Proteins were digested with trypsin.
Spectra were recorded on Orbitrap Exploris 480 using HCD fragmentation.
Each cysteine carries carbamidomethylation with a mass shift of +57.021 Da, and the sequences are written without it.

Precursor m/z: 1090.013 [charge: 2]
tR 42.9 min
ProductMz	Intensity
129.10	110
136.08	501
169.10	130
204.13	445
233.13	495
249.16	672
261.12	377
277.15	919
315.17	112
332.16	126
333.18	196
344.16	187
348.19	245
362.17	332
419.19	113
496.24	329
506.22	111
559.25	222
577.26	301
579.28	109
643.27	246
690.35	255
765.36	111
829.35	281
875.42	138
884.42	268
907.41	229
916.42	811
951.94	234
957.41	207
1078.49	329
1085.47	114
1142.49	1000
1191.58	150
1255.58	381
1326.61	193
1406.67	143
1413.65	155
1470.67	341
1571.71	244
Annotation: 204.13 -> y2+ +GK | 333.18 -> y3+ +E | 496.24 -> y4+ +Y | 643.27 -> y5+ +M[+15.9949] | 829.35 -> y6+ +W | 957.41 -> y7+ +Q | 1085.47 -> y8+ +Q | 1142.49 -> y9+ +G | 1255.58 -> y10+ +I | 1326.61 -> y11+ +A | 1413.65 -> y12+ +S | 1470.67 -> y13+ +G | 1571.71 -> y14+ +T | 916.42 -> y16++ +PY | 951.94 -> y17++ +A | 277.15 -> b2+ +YL | 348.19 -> b3+ +A | 129.10 -> y1-H2O+ | 315.17 -> y3-H2O+ | 579.28 -> y5-CH4SO+ | 765.36 -> y6-CH4SO+ | 1078.49 -> y9-CH4SO+ | 1191.58 -> y10-CH4SO+ | 1406.67 -> y13-CH4SO+ | 884.42 -> y16-CH4SO++ | 907.41 -> y16-H2O++ | 249.16 -> a2+ | 169.10 -> int AP | 233.13 -> int PY-CO | 261.12 -> int PY | 332.16 -> int APY | 344.16 -> int PYT-H2O | 362.17 -> int PYT | 419.19 -> int PYTG | 506.22 -> int PYTGS | 577.26 -> int PYTGSA | 136.08 -> imm Y
Candidate peptides: {"YLAPYTGSAIGQQWM[+15.9949]YEGK": "99%"}
Modifications: oxidation on M15
Calculated monoisotopic mass: 2178.0092 Da
Matched intensity: 95%
Bond coverage: 15 of 18
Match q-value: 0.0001
Source protein: ATP synthase subunit alpha (atpA, D6B6V3)
Protein's organism: Streptomyces albidoflavus
Precursor neutral mass: 2178.011 Da
Order not fixed by the main ion series: Y1-L2, P4-Y5, G18-K19